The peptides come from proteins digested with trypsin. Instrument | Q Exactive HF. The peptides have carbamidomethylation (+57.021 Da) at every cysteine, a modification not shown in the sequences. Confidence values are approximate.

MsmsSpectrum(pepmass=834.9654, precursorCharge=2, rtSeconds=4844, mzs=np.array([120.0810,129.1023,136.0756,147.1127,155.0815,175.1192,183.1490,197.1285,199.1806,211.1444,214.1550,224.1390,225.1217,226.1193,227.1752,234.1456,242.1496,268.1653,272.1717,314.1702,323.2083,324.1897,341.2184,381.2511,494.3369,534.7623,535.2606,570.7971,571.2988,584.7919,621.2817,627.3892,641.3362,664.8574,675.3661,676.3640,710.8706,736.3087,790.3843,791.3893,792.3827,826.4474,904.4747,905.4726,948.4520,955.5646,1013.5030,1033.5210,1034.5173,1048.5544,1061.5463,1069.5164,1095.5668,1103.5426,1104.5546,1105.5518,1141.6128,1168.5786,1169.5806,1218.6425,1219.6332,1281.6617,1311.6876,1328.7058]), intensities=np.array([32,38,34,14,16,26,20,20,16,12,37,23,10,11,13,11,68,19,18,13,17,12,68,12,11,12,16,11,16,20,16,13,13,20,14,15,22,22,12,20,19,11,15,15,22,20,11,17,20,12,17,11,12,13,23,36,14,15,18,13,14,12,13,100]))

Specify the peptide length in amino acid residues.
16 residues long.

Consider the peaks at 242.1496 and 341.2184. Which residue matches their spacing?
A difference of 99.0688 is observed; it matches valine (V), residue mass 99.0684.

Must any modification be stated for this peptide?
No modifications to list.

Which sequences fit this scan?
QLVPGLLLVDNGTDSK
Chance of being right: 0.99
Not ruled out: none

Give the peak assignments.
{"147.11": "y1+", "234.15": "y2+", "621.28": "y6+", "736.31": "y7+", "1061.55": "y10+", "1328.71": "y13+", "664.86": "y13++", "242.15": "b2+", "341.22": "b3+", "129.10": "y1-H2O+", "1311.69": "y13-NH3+", "224.14": "b2-H2O+", "225.12": "b2-NH3+", "323.21": "b3-H2O+", "324.19": "b3-NH3+", "214.16": "a2+", "826.45": "prec-NH3++", "268.17": "int PGL", "381.25": "int PGLL", "494.34": "int PGLLL"}

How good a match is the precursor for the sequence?
By calculation the m/z is 834.9620, which means an error of +4.1 ppm.

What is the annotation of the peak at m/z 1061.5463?
The ion at m/z 1061.5463 is y10+, corresponding to the last 10 residues (LLVDNGTDSK), charge 1+.

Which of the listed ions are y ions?
y1, y2, y6, y7, y10 and y13.